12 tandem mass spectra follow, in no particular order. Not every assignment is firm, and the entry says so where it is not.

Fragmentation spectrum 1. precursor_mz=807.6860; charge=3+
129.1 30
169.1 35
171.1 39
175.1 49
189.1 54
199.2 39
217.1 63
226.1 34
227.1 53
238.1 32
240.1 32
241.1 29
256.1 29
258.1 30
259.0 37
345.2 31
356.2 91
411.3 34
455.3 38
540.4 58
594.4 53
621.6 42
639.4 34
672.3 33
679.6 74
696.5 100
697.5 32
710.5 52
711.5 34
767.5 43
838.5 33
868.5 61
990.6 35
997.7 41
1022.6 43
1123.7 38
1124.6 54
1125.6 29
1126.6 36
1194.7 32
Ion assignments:
175.1	y1
411.3	y3
540.4	y4
639.4	y5
696.5	y6
767.5	y7
868.5	y8
997.7	y9
1126.6	y10
990.6	y17^2
217.1	b2
345.2	b3
256.1	y2-18
199.2	b2-18
189.1	a2
697.5	y6 M+1
Proposed sequence: SEQPEEVLSS(+79.97)EEETAGVEHVR [0.65]; else SEQPEEVLS(+79.97)SEEETAGVEHVR [0.35]

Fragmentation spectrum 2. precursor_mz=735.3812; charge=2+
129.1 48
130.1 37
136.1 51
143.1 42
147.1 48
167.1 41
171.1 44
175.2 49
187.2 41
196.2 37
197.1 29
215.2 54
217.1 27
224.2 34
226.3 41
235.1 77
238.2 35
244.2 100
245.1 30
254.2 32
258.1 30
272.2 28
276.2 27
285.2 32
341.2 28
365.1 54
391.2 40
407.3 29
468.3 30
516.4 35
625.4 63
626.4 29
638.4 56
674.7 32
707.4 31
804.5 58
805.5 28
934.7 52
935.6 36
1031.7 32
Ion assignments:
147.1	y1
391.2	y3
625.4	y5
934.7	y8
468.3	y8^2
1031.7	y9
516.4	y9^2
215.2	b2
272.2	b3
129.1	y1-18
226.3	y2-18
254.2	b3-18
341.2	b4-98
187.2	a2
244.2	y2 or a3
626.4	y5 M+1
935.6	y8 M+1
Proposed sequence: LTGS(+79.97)PPVLPHFPK [0.98]
Chemical formula: C67H105N16O19P
Order not fixed by the main ion series: L1-T2, P6-L8, P9-H10, F11-P12

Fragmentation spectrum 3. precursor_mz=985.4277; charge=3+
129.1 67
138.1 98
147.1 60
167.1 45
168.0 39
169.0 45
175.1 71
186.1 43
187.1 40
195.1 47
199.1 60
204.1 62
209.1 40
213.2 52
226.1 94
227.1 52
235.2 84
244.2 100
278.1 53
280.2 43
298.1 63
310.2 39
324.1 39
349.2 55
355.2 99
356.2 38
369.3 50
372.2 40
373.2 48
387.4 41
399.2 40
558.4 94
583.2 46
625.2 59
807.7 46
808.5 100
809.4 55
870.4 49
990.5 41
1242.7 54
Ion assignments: none made
Proposed sequence: unassigned

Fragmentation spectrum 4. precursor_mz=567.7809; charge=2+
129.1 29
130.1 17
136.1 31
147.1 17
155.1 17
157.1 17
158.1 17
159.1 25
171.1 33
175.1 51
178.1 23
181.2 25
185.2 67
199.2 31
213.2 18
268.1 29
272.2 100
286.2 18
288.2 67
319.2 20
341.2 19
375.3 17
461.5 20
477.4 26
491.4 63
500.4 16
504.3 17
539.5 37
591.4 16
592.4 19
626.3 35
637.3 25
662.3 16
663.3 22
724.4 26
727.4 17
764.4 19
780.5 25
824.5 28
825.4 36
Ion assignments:
175.1	y1
272.2	y2
637.3	y5
319.2	y5^2
724.4	y6
825.4	y7
213.2	b2
157.1	y1-18
341.2	y3-98
539.5	y5-98
626.3	y6-98
727.4	y7-98
824.5	y8-98
185.2	a2
Proposed sequence: VLPTSPTS(+79.97)PR [0.95]
Chemical formula: C46H80N13O18P
Order not fixed by the main ion series: V1-L2, P6-S8

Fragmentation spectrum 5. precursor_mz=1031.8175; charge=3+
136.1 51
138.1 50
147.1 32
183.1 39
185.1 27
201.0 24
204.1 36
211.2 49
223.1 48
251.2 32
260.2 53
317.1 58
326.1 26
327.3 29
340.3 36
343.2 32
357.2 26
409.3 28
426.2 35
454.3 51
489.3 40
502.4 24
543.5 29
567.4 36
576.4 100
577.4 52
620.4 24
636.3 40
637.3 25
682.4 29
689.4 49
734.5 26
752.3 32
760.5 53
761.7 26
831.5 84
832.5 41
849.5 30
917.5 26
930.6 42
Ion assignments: none made
Proposed sequence: no confident match

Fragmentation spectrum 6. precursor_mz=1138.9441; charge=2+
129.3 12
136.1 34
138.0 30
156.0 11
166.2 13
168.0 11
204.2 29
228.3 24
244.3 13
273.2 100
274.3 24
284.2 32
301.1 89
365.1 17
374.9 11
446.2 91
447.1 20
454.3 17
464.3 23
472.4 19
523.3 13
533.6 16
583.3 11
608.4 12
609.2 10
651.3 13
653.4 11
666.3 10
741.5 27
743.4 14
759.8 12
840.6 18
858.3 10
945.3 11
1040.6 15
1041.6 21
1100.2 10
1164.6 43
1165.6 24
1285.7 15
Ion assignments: none made
Proposed sequence: not identified

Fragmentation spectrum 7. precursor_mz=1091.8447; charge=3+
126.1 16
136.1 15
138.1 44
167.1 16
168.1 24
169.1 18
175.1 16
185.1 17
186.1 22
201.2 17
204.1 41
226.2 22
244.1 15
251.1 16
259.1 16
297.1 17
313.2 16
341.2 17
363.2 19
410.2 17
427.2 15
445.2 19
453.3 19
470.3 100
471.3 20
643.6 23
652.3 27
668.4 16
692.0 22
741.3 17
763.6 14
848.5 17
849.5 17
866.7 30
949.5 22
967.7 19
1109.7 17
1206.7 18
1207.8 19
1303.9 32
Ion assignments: none made
Proposed sequence: not identified

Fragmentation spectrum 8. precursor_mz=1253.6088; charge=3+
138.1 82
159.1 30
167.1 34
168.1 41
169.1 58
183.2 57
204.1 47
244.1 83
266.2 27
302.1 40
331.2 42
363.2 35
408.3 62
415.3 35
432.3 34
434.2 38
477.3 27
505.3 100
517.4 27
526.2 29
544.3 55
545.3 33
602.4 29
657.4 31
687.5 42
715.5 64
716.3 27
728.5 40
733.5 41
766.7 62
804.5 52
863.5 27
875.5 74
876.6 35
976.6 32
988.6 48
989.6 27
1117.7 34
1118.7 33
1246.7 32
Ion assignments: none made
Proposed sequence: not identified

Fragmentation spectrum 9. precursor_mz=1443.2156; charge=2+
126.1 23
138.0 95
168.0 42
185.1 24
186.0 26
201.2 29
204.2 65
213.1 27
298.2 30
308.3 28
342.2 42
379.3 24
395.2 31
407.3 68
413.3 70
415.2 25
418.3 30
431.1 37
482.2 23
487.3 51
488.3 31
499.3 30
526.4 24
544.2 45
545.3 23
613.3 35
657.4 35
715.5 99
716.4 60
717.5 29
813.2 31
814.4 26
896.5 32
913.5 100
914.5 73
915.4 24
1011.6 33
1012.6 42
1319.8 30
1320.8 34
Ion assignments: none made
Proposed sequence: no reliable match

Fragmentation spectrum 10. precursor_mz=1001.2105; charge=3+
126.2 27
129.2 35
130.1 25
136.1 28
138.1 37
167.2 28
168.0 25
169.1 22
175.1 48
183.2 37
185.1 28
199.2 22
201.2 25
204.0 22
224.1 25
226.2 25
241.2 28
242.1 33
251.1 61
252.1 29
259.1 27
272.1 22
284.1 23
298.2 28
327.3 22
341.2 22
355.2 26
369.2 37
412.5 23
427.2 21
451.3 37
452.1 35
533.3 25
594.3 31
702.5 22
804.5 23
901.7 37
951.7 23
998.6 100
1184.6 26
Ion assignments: none made
Proposed sequence: no reliable match

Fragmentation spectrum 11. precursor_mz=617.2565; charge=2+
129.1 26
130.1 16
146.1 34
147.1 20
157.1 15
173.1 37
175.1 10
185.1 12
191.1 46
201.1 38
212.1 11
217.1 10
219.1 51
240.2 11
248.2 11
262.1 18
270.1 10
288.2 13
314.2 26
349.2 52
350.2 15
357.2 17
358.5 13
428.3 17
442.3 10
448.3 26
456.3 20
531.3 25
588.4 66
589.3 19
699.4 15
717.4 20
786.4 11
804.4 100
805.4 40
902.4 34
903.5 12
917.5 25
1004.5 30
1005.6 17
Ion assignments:
262.1	y2
349.2	y3
448.3	y4
902.4	y8
219.1	b2
786.4	b7
129.1	y1-18
531.3	y5-98
588.4	y6-98
717.4	y7-98
804.4	y8-98
917.5	y9-98
1004.5	y10-98
201.1	b2-18
314.2	b3-18
191.1	a2
350.2	y3 M+1
589.3	y6-98 M+1
805.4	y8-98 M+1
903.5	y8 M+1
1005.6	y10-98 M+1
Proposed sequence: MSISEGT(+79.97)VSDK [0.98]
Chemical formula: C46H81N12O23PS
Order not fixed by the main ion series: M1-S2, S4-T7, D10-K11

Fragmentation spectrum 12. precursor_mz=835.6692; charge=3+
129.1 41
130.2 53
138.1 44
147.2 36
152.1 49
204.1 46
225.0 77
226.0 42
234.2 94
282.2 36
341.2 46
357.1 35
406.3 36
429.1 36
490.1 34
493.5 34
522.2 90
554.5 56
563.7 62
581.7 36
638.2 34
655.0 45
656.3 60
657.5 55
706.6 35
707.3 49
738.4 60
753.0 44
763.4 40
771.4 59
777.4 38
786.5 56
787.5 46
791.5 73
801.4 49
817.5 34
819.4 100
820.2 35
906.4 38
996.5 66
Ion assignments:
147.2	y1
234.2	y2
225.0	b2
282.2	b3
429.1	b4
522.2	b10^2
129.1	y1-18
563.7	b11-98^2
656.3	b13-98^2
819.4	b8 or b16-98^2
Proposed sequence: HSGFSTSDHST(+79.97)ANTPQDYSGNSK [0.35]; else HSGFSTSDHS(+79.97)TANTPQDYSGNSK [0.30]; else HSGFSTSDHSTANT(+79.97)PQDYSGNSK [0.15]; else HSGFS(+79.97)TSDHSTANTPQDYSGNSK [0.10]; else none of these [0.10]

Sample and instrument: Sample from Mus musculus. Data acquired on Orbitrap Fusion Lumos. The fragment scans are low resolution (about ±0.5 m/z).